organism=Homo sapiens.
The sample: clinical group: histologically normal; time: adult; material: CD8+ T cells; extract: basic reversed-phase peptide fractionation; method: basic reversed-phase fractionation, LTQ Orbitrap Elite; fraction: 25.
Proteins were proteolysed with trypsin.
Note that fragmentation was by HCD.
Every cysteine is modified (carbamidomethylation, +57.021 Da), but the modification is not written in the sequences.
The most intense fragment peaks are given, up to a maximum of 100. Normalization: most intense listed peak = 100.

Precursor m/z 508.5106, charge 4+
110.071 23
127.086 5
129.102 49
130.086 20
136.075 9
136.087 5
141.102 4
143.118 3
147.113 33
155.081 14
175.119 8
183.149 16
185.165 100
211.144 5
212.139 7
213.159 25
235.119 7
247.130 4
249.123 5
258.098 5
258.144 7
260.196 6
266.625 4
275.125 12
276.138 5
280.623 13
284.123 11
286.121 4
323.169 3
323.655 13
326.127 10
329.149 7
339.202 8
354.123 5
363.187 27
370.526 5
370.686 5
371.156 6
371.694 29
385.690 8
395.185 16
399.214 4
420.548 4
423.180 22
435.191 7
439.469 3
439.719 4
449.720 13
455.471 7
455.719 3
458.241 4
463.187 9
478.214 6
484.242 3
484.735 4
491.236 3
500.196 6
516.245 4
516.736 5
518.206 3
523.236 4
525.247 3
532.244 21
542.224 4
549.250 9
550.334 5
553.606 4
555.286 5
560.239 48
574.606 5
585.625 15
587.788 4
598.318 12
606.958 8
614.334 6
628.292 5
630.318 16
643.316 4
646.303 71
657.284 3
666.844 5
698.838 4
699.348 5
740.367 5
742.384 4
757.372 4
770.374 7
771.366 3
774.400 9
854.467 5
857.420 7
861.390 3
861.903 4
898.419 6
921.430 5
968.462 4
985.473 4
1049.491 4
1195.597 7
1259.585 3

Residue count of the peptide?
Residue count: 18.

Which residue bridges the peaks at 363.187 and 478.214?
Delta = 115.027; match: aspartate (D) (residue mass 115.027).

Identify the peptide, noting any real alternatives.
VLPGMHHPIQM[Oxidation]KPADSEK
Match confidence: very high, 99%
Other contenders: -

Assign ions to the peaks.
185.17 → a2
646.30 → y6
129.10 → y1-H2O
560.24 → internal PGMHH
147.11 → y1
363.19 → y3
213.16 → b2
110.07 → Imm-H
423.18 → internal PGMH
130.09 → y1-NH3
183.15 → internal LP-CO
630.32 → y11^2+
155.08 → internal PG
323.66 → y6^2+
598.32 → y11-CH4SO^2+
275.13 → internal HH
284.12 → internal PAD
326.13 → internal GMH
549.25 → y5
463.19 → internal GMHH
774.40 → y7
606.96 → y16^3+
339.20 → internal PIQ
235.12 → internal HP
258.14 → y2-H2O
455.47 → y16^4+
478.21 → y4
500.20 → internal PADSE
371.16 → internal PADS
614.33 → internal PIQM[Oxidation]K
628.29 → y6-H2O
516.74 → y9-NH3^2+
574.61 → y15^3+
211.14 → internal LP
276.14 → internal M[Oxidation]K
921.43 → y8
127.09 → internal PG-CO
516.25 → y9-H2O^2+
247.13 → internal HH-CO
420.55 → y11^3+
286.12 → internal PGM
1049.49 → y9
757.37 → y7-NH3
455.72 → y16^4+ isotope
525.25 → y9^2+